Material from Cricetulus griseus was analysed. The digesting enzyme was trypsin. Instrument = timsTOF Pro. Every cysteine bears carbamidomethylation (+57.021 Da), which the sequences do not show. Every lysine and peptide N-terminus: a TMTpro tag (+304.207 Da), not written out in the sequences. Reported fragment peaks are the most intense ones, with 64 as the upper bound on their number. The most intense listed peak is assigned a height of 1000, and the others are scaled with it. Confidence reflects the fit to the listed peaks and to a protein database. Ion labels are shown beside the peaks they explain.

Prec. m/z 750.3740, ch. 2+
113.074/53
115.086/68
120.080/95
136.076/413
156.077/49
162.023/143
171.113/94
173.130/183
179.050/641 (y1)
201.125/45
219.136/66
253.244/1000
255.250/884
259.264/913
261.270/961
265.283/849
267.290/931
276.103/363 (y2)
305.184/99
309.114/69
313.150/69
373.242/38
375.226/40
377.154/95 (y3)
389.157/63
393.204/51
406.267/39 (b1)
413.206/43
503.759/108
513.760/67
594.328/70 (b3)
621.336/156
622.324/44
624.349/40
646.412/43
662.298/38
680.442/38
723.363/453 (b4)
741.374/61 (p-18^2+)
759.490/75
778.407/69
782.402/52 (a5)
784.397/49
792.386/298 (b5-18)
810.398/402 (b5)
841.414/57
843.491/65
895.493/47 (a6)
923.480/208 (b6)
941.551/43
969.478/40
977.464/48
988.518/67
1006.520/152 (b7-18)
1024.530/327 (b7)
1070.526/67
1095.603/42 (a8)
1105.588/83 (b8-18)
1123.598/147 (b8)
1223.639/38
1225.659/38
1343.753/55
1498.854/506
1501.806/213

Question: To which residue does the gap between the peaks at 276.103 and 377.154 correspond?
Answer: The difference is 101.051, which corresponds to threonine (T), residue mass 101.048.

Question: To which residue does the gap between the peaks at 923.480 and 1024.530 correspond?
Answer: With a residue mass of 101.048, threonine (T) matches the gap of 101.050.

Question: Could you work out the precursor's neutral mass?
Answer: It comes to 1498.733 Da, via (m/z − 1.00728) × 2.

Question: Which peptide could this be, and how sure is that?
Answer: TGMESLTVTPC, probability 0.99